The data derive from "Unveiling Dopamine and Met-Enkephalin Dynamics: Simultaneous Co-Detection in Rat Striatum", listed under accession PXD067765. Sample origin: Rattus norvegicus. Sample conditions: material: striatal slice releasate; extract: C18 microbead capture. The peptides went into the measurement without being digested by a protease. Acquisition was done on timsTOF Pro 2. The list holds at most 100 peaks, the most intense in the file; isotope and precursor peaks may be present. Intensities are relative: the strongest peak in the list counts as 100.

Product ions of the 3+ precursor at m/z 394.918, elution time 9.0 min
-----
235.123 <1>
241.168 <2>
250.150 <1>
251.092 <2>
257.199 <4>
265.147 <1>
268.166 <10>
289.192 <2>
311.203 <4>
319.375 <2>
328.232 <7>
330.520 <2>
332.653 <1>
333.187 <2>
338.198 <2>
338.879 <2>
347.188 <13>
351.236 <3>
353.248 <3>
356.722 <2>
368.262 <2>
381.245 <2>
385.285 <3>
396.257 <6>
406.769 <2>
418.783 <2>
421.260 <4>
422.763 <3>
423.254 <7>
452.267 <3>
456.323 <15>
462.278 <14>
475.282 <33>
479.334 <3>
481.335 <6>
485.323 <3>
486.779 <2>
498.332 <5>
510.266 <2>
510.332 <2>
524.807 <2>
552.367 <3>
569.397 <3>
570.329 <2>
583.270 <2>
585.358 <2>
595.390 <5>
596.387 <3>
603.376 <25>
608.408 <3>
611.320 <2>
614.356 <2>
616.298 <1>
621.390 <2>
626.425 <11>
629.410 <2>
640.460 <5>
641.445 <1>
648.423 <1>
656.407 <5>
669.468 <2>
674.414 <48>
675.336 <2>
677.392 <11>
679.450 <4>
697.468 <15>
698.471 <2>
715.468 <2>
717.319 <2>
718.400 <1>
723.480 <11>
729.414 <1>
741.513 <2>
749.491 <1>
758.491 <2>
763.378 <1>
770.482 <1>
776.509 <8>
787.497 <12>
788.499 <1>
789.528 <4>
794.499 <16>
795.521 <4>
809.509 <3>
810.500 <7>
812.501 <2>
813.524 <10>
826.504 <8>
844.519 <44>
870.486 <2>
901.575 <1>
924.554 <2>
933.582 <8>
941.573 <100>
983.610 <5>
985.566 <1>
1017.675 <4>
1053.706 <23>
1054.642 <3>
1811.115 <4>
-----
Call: KLPGIAKKKAE
Probability: 99%
Other contenders: none in contention
Molecular formula: C54H99N15O14; Calculated monoisotopic mass: 1181.7496 Da; Intensity explained: 56%; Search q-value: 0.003; Protein match: Reticulon-3 (Rtn3, Q6RJR6); Location: 930-940; Order taken from the database: K9-E11
Labelled peaks: 257.199 -> int. KK | 268.166 -> int. LPG | 328.232 -> int. AKK | 347.188 -> y3 | 381.245 -> int. LPGI | 385.285 -> int. KKK | 418.783 -> b8(2+) | 422.763 -> y8(2+) | 456.323 -> int. AKKK | 462.278 -> y9-H2O(2+) | 475.282 -> y4 | 585.358 -> y5-H2O | 595.390 -> int. PGIAKK | 596.387 -> int. PGIAKK 13C | 603.376 -> y5 | 656.407 -> y6-H2O | 674.414 -> y6 | 787.497 -> y7 | 788.499 -> y7 13C | 826.504 -> y8-H2O | 844.519 -> y8 | 924.554 -> y9-NH3 | 941.573 -> y9 | 1017.675 -> b10-H2O | 1054.642 -> y10